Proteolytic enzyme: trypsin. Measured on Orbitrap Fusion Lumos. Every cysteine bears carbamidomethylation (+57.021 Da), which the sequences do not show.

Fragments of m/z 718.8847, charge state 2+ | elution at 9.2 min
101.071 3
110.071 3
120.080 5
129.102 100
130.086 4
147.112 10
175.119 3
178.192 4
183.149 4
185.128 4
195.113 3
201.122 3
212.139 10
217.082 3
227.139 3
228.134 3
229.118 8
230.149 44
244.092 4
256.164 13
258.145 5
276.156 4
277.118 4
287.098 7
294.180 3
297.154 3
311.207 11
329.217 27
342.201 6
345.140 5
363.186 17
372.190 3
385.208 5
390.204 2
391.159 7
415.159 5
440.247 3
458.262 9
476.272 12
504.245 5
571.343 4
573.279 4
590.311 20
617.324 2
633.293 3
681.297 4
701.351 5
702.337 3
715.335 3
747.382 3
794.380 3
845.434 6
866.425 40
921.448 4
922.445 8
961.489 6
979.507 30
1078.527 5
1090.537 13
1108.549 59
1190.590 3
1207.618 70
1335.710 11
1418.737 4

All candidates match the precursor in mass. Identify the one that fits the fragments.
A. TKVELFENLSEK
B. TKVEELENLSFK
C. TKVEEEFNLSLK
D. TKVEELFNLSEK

A, which is TKVELFENLSEK. Compare the matched b and y ions: 15 for A, 9 for B, 9 for C and 13 for D.

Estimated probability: 99%
Ion assignments: y1 (147.112) | y2 (276.156) | y3 (363.186) | y4 (476.272) | y5 (590.311) | y7 (866.425) | y8 (979.507) | y9 (1108.549) | y10 (1207.618) | y11 (1335.710) | b2 (230.149) | b3 (329.217) | b4 (458.262) | b5 (571.343) | b8 (961.489) | y1-H2O (129.102) | y1-NH3 (130.086) | y2-H2O (258.145) | y6-H2O (701.351) | y9-H2O (1090.537) | y10-NH3 (1190.590) | b2-H2O (212.139) | b3-H2O (311.207) | b4-H2O (440.247) | int LS (201.122) | int SE (217.082) | int NL (228.134) | int VE (229.118) | int EN (244.092) | int FE (277.118) | int VEL (342.201) | int ELF-H2O (372.190) | int ELF (390.204) | int FEN (391.159) | int LFEN (504.245) | immonium F (120.080)